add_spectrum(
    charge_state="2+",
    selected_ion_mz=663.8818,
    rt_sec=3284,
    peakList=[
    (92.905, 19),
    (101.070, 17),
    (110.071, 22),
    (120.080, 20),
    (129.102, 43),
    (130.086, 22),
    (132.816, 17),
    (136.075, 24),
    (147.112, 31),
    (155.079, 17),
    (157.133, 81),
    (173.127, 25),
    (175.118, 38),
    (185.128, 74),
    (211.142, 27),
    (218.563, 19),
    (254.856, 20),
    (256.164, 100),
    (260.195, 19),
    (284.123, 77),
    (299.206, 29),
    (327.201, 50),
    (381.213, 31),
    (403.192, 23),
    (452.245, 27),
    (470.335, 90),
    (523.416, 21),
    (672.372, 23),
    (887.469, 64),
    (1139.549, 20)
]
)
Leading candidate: AIAAISQSDPLIK - secure, 99%
Elemental formula: C59H103N15O19; Monoisotopic mass: 1325.7555 Da; Cleavages seen: 7 of 12; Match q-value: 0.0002; Source protein: Uncharacterized protein (NITMOv2_2378, A0A0K2GCW5); Location: 12-24; Neutral mass: 1325.749 Da; Residues whose order the peaks leave open: A1-I2, S6-D9, P10-L11
Annotation: b3 (256.164), y4 (470.335), a2 (157.133), b2 (185.128), y8 (887.469), b4 (327.201), y1-H2O (129.102), y1 (147.112), a4 (299.206), internal PL (211.142), y1-NH3 (130.086), y2 (260.195), Imm-Q (101.070)

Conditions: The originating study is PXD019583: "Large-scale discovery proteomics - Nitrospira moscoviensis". Derived from Nitrospira moscoviensis. Sample conditions: run type: fraction series; strain: M-1; genome: NZ_CP011801.1; material: cells; medium: NOB mineral salts medium with nitrite; setting: membrane bioreactor, steady state; extract: soluble protein fraction, high pH reversed-phase fractionated; fraction: high pH fraction 5. The digest was prepared with trypsin. Instrument | Q Exactive.